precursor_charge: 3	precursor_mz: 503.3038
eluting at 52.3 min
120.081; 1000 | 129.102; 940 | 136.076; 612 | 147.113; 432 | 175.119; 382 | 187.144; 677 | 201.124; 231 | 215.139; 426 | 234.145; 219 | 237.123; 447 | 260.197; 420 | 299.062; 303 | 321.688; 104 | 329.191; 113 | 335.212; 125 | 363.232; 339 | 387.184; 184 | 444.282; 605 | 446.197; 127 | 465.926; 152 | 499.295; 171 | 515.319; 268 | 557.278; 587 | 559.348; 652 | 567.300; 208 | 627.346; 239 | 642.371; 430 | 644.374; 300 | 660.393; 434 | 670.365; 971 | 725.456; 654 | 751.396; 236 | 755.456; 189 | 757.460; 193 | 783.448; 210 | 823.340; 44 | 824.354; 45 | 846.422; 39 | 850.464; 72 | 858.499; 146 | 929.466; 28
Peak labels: 147.113 is y1 | 234.145 is y2 | 444.282 is y4 | 515.319 is y5 | 725.456 is y7 | 363.232 is y7^2 | 557.278 is b5 | 670.365 is b6 | 783.448 is b7 | 129.102 is y1-H2O | 642.371 is a6 | 755.456 is a7
Proposed peptide: NRTQGIIPLAPISK
Reliability: 0.99
Molecular formula: C67H118N20O19
Theoretical neutral mass: 1506.8882 Da
Mass error: +0.9 ppm
Share of listed intensity explained: 42%
Bonds covered: 7 of 13
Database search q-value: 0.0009
Neutral mass: 1506.890 Da
Stretches of unproven order: N1-G5, P8-L9, P11-I12

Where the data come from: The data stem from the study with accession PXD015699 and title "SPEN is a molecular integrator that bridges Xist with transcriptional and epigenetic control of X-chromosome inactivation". The origin of the sample is Mus musculus. The sample: material: nuclear extract; extract: GFP-trap immunoprecipitate. Enzyme: trypsin. The instrument was Q Exactive HF-X, and the fragmentation method was HCD.